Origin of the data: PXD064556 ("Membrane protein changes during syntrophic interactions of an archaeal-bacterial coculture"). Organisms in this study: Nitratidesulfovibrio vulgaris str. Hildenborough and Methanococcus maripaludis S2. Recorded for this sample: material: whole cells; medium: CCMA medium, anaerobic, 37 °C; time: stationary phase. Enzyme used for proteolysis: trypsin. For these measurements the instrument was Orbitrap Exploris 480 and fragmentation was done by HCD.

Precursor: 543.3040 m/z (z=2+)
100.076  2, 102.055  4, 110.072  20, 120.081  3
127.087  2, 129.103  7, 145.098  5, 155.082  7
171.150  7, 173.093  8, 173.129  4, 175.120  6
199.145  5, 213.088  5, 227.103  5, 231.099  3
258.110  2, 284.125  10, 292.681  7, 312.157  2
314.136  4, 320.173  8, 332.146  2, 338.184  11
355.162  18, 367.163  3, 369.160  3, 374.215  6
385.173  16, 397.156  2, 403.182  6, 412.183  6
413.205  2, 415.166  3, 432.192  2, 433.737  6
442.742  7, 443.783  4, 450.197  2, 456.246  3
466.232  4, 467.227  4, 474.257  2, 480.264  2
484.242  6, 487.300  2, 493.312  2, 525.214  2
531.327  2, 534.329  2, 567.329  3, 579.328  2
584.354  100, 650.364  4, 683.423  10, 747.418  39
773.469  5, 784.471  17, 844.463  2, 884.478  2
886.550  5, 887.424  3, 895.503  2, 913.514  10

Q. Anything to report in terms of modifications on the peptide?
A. None.

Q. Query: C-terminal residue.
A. Arginine, symbol R.

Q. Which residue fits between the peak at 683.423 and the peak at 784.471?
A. The step is 101.048; threonine (T) has residue mass 101.048 and matches it.

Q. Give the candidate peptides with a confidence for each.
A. ATETVPLGAAR (0.99)

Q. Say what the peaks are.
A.
| m/z | ion |
|---|---|
| 175.12 | y1 |
| 374.22 | y4 |
| 487.30 | y5 |
| 584.35 | y6 |
| 292.68 | y6^2+ |
| 683.42 | y7 |
| 784.47 | y8 |
| 913.51 | y9 |
| 173.09 | b2 |
| 403.18 | b4 |
| 567.33 | y6-17 |
| 895.50 | y9-18 |
| 155.08 | b2-18 |
| 284.13 | b3-18 |
| 385.17 | b4-18 |
| 484.24 | b5-18 |
| 145.10 | a2 |
| 213.09 | int(TE-18) |
| 231.10 | int(TE) |
| 314.14 | int(TET-18) |
| 332.15 | int(TET) |
| 102.06 | immonium E |